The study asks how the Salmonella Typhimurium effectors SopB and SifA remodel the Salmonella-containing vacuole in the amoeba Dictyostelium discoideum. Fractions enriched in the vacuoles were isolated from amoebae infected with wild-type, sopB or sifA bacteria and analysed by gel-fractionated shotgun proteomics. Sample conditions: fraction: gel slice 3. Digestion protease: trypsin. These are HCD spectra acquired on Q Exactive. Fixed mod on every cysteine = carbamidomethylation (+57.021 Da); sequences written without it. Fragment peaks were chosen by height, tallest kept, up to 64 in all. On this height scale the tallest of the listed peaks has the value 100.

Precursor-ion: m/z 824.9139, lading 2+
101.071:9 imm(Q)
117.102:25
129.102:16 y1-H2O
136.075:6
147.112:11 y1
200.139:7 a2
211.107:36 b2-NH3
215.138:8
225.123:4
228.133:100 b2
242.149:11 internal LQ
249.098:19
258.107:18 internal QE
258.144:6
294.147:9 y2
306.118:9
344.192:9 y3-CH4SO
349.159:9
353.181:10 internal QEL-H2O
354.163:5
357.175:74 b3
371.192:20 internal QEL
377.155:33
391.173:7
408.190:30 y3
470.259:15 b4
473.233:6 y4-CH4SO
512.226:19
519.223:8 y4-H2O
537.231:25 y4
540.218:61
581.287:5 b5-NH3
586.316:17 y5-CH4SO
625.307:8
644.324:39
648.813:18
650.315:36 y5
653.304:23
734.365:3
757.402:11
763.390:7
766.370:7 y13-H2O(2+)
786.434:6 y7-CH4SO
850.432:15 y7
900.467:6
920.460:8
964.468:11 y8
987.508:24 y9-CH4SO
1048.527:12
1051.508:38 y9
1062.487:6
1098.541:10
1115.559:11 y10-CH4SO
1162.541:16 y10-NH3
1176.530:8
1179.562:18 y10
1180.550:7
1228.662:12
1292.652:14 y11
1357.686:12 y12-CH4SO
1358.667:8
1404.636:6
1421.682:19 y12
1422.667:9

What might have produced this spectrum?
VQELQSNSILENM[+15.9949]K - firm

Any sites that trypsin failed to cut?
There are none.

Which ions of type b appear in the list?
b2, b3 and b4.

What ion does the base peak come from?
m/z 228.133: b2, the first 2 residues (VQ), charge 1+.

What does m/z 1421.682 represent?
It is y12 at m/z 1421.682: the last 12 residues (ELQSNSILENMK), charge 1+.